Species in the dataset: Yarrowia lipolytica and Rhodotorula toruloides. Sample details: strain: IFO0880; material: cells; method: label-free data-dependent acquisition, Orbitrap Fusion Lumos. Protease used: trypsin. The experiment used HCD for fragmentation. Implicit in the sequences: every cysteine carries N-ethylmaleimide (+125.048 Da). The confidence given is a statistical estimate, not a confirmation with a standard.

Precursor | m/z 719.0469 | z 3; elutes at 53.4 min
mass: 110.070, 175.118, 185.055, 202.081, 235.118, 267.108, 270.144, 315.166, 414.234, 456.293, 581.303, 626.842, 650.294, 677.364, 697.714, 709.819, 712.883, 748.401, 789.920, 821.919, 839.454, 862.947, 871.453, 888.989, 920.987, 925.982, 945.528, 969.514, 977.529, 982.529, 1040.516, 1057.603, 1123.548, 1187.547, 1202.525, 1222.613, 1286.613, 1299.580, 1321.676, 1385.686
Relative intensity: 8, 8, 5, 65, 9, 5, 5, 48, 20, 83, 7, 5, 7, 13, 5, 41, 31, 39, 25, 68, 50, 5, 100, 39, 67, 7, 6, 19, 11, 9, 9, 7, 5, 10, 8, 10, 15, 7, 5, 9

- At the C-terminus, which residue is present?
  That is arginine (R).

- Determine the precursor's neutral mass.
  (m/z − 1.00728) × 3 = 2154.119 Da.

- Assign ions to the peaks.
  175.118	y_1
185.055	b_2-NH3
202.081	b_2
315.166	b_3
414.234	b_4
456.293	y_4
626.842	y_11++
677.364	y_12++
697.714	precursor-CH4SO+++
712.883	y_13++
748.401	y_14++
789.920	y_15-CH4SO++
821.919	y_15++
839.454	y_16-CH4SO++
862.947	y_16-NH3++
871.453	y_16++
888.989	y_17-CH4SO++
920.987	y_17++
945.528	y_18-CH4SO++
977.529	y_18++
982.529	y_9

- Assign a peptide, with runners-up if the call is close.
  SNIVVM[Oxidation]AATNRPNSIDPALR
Confidence in the match: 99%

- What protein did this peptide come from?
  RHTO0S01e14246g1_1 (RHTO0S_01e14246g, A0A061AEV6, Rhodotorula toruloides), residues 341 to 360; number of other genes with the same peptide: 1.